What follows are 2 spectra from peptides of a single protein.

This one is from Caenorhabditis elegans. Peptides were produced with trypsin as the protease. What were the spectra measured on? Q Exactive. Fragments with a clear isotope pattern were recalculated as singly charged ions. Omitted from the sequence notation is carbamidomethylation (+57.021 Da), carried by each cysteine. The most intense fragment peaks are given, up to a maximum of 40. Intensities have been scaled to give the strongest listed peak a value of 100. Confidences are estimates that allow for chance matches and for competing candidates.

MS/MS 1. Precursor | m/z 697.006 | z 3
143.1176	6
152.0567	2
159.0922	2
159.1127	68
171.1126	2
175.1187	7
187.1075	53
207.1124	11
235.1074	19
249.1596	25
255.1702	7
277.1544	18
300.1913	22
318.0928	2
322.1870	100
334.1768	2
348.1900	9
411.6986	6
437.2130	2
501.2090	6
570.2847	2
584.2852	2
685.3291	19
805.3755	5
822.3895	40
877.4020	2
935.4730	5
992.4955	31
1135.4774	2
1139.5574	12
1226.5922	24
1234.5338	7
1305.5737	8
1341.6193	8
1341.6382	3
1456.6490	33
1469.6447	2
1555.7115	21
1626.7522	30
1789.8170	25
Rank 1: SVIYAVDDSFGLHTFDFR [99%]
Peak assignments:
143.1176	6	int AV-CO
152.0567	2	none
159.0922	2	none
159.1127	68	a2
171.1126	2	int AV
175.1187	7	y1
187.1075	53	b2
207.1124	11	int YA-CO
235.1074	19	int YA
249.1596	25	int IY-CO
255.1702	7	none
277.1544	18	int IY
300.1913	22	b3
318.0928	2	int DDS
322.1870	100	y2
334.1768	2	int YAV
348.1900	9	int IYA
411.6986	6	y6++
437.2130	2	y3
501.2090	6	int HTFD
570.2847	2	y9++
584.2852	2	y4
685.3291	19	y5
805.3755	5	none
822.3895	40	y6
877.4020	2	none
935.4730	5	y7
992.4955	31	y8
1135.4774	2	none
1139.5574	12	y9
1226.5922	24	y10
1234.5338	7	none
1305.5737	8	none
1341.6193	8	y11
1341.6382	3	none
1456.6490	33	y12
1469.6447	2	none
1555.7115	21	y13
1626.7522	30	y14
1789.8170	25	y15

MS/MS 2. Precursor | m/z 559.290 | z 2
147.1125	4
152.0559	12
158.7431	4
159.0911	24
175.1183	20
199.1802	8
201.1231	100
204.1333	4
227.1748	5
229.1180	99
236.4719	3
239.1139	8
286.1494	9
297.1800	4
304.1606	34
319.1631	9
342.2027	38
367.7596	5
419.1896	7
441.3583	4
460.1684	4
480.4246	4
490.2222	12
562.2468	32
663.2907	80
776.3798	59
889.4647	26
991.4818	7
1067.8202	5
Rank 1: DLLLTGGEDGK [99%]
Peak assignments:
147.1125	4	y1
152.0559	12	none
158.7431	4	none
159.0911	24	none
175.1183	20	none
199.1802	8	int LL-CO
201.1231	100	a2
204.1333	4	y2
227.1748	5	int LL
229.1180	99	b2
236.4719	3	none
239.1139	8	none
286.1494	9	none
297.1800	4	none
304.1606	34	none
319.1631	9	y3
342.2027	38	b3
367.7596	5	none
419.1896	7	none
441.3583	4	none
460.1684	4	none
480.4246	4	none
490.2222	12	none
562.2468	32	y6
663.2907	80	y7
776.3798	59	y8
889.4647	26	y9
991.4818	7	none
1067.8202	5	none

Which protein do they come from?
WD repeat-containing protein 89 (CELE_T18D3.1, Q22540).

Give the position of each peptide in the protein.
SVIYAVDDSFGLHTFDFR (64-81), DLLLTGGEDGK (324-334).

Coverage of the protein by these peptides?
Of the 523 residues in the protein, the peptides cover 29, or 6%.